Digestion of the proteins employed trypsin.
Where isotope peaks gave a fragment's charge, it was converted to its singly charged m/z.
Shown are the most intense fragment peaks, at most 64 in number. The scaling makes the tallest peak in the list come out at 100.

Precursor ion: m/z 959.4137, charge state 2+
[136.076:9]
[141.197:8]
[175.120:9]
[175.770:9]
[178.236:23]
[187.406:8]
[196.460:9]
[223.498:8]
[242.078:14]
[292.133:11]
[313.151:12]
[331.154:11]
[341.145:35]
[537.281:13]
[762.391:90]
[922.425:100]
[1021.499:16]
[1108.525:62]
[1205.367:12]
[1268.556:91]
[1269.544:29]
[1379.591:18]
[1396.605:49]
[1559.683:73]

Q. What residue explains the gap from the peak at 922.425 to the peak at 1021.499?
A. They sit 99.074 apart, and that matches valine (V) (residue mass 99.068).

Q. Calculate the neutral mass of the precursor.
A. The calculation (m/z − 1.00728) × 2 returns 1916.813 Da.

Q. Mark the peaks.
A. 175.120 -> y1 +R | 537.281 -> y4 +SFQ | 762.391 -> y6 +PQ | 922.425 -> y7 +C[Carbamidomethyl] | 1021.499 -> y8 +V | 1108.525 -> y9 +S | 1268.556 -> y10 +C[Carbamidomethyl] | 1396.605 -> y11 +Q | 1559.683 -> y12 +Y | 1379.591 -> y11-NH3 | 242.078 -> b3-H2O | 341.145 -> b4-H2O | 313.151 -> int(PQS) | 136.076 -> imm. Y

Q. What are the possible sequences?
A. GDSVYQC[Carbamidomethyl]SVC[Carbamidomethyl]PQSFQR
Estimated confidence: very strong

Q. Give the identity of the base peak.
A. m/z 922.425, ion y7, the last 7 residues (CPQSFQR), charge 1+.

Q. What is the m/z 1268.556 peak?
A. At m/z 1268.556: y10, corresponding to the last 10 residues (CSVCPQSFQR), charge 1+.